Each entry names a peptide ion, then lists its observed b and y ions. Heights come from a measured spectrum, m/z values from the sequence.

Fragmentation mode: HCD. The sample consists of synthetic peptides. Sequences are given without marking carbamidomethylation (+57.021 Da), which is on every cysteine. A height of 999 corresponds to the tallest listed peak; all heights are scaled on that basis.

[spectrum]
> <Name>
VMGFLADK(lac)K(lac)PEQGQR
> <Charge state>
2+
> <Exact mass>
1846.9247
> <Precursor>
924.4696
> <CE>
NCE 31
| m/z | I | annotation |
| --- | --- | --- |
| 175.119 | 557 | y1 |
| 231.116 | 574 | b2 |
| 288.138 | 391 | b3 |
| 360.199 | 251 | y3 |
| 435.206 | 240 | b4 |
| 488.258 | 156 | y4 |
| 617.300 | 124 | y5 |
| 619.327 | 77 | b6 |
| 714.353 | 999 | y6 |
| 837.414 | 66 | b14++ |
| 914.469 | 227 | y7 |
| 934.470 | 84 | b8 |
| 1114.585 | 275 | y8 |
| 1229.612 | 227 | y9 |
| 1231.639 | 67 | b10 |
| 1300.649 | 228 | y10 |
| 1413.733 | 46 | y11 |

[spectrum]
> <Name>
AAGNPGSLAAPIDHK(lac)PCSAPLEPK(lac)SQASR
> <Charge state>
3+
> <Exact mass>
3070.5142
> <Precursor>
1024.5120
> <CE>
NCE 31
| m/z | I | annotation |
| --- | --- | --- |
| 143.081 | 358 | b2 |
| 175.119 | 138 | y1 |
| 200.103 | 74 | b3 |
| 262.151 | 48 | y2 |
| 314.146 | 912 | b4 |
| 411.199 | 53 | b5 |
| 423.227 | 388 | y7++ |
| 468.220 | 48 | b6 |
| 548.279 | 89 | y5 |
| 555.252 | 82 | b7 |
| 592.817 | 288 | y10++ |
| 628.336 | 15 | y11++ |
| 668.336 | 218 | b8 |
| 739.373 | 109 | b9 |
| 748.395 | 35 | y6 |
| 810.410 | 26 | b10 |
| 845.448 | 582 | y7 |
| 865.420 | 26 | b17++ |
| 974.490 | 165 | y8 |
| 1087.574 | 10 | y9 |
| 1114.044 | 28 | b22++ |
| 1131.563 | 35 | y19++ |
| 1184.627 | 999 | y10 |
| 1255.664 | 144 | y11 |
| 1306.145 | 24 | b25++ |
| 1331.169 | 89 | y24++ |
| 1342.696 | 76 | y12 |
| 1449.208 | 28 | b28++ |
| 1465.227 | 18 | y27++ |
| 1472.749 | 62 | b15 |

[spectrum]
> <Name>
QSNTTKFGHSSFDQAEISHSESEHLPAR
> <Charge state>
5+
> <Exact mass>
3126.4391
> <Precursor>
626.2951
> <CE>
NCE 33
| m/z | I | annotation |
| --- | --- | --- |
| 172.108 | 114 | y3++ |
| 175.119 | 481 | y1 |
| 216.098 | 176 | b2 |
| 297.180 | 62 | y5++ |
| 330.141 | 158 | b3 |
| 343.209 | 999 | y3 |
| 417.202 | 77 | y11+++ |
| 456.293 | 286 | y4 |
| 564.276 | 58 | y15+++ |
| 581.784 | 208 | y10++ |
| 593.352 | 152 | y5 |
| 625.300 | 587 | y11++ |
| 681.842 | 270 | y12++ |
| 746.363 | 326 | y13++ |
| 781.882 | 290 | y14++ |
| 809.426 | 78 | y7 |
| 938.469 | 205 | y8 |
| 1020.474 | 113 | y18++ |
| 1025.501 | 253 | y9 |
| 1063.990 | 105 | y19++ |

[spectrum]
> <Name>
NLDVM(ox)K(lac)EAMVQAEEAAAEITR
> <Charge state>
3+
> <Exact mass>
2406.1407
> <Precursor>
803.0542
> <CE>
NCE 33
| m/z | I | annotation |
| --- | --- | --- |
| 175.119 | 999 | y1 |
| 228.134 | 814 | b2 |
| 276.167 | 297 | y2 |
| 343.161 | 736 | b3 |
| 389.251 | 246 | y3 |
| 660.367 | 671 | y6 |
| 731.405 | 624 | y7 |
| 860.447 | 349 | y8 |
| 989.461 | 847 | b8 |
| 1188.585 | 337 | y11 |

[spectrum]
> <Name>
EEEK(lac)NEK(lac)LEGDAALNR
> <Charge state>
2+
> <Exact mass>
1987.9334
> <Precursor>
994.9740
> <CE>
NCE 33
| m/z | I | annotation |
| --- | --- | --- |
| 175.119 | 311 | y1 |
| 259.092 | 136 | b2 |
| 289.162 | 183 | y2 |
| 388.135 | 104 | b3 |
| 402.246 | 278 | y3 |
| 473.283 | 210 | y4 |
| 544.320 | 705 | y5 |
| 644.331 | 99 | y11++ |
| 659.347 | 116 | y6 |
| 716.369 | 933 | y7 |
| 845.411 | 960 | y8 |
| 958.495 | 999 | y9 |
| 1158.611 | 769 | y10 |
| 1287.654 | 458 | y11 |
| 1401.697 | 601 | y12 |

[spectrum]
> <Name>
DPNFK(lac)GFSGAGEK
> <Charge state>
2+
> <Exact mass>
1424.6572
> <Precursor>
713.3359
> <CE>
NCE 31
| m/z | I | annotation |
| --- | --- | --- |
| 147.113 | 691 | y1 |
| 213.087 | 248 | b2 |
| 276.155 | 95 | y2 |
| 327.130 | 459 | b3 |
| 333.177 | 220 | y3 |
| 404.214 | 38 | y4 |
| 439.706 | 4 | b7++ |
| 461.235 | 153 | y5 |
| 474.198 | 486 | b4 |
| 476.740 | 51 | y9++ |
| 548.267 | 289 | y6 |
| 550.275 | 61 | y10++ |
| 607.296 | 78 | y11++ |
| 640.283 | 31 | b12++ |
| 655.822 | 140 | y12++ |
| 674.314 | 135 | b5 |
| 695.336 | 346 | y7 |
| 731.336 | 20 | b6 |
| 752.357 | 999 | y8 |
| 878.404 | 29 | b7 |
| 952.473 | 600 | y9 |
| 1099.542 | 370 | y10 |
| 1150.516 | 42 | b11 |
| 1213.585 | 230 | y11 |
| 1279.559 | 27 | b12 |